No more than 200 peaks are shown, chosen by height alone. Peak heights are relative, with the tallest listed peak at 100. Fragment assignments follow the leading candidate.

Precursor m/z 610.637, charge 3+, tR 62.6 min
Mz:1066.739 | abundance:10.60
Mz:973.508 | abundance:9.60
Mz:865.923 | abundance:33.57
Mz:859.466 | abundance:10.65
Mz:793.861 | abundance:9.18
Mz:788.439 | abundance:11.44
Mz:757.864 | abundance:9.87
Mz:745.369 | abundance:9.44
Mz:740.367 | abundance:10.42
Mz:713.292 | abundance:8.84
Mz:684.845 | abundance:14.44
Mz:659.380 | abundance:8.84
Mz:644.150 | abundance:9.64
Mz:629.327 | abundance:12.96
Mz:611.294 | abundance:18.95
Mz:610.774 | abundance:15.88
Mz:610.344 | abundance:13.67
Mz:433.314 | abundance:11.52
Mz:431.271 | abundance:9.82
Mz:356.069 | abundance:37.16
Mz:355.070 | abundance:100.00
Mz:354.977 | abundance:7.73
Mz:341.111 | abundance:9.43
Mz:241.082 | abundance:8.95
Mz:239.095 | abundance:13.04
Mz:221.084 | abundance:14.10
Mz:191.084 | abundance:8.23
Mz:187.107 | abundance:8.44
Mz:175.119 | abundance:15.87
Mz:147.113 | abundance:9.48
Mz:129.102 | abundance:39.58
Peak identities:
175.12	y1
187.11	b2
431.27	y3
629.33	y11^2+
659.38	y5
684.85	y12-NH3^2+
788.44	y6
859.47	y7
865.92	y15^2+
973.51	y8
Proposed peptide: VSEEQGLNNAEVEKQR
P(correct): 99%
Competing matches: none
Chemical formula: C74H124N24O30; Monoisotopic mass: 1828.8915 Da; Share of listed intensity explained: 27%; Cleavages seen: 9 of 15; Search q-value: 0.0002; Source protein: Calcium-transporting ATPase (TRIADDRAFT_28963, B3S4L8); Residues: 18-33; Observed mass: 1828.889 Da; Stretches of unproven order: E3-Q5, G6-N8, V12-E13, K14-Q15

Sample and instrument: The origin of the sample is Trichoplax sp. H2. Experimental condition: material: whole animals. The digesting enzyme was trypsin. Peptides were fragmented with HCD and the spectra were recorded on Q Exactive.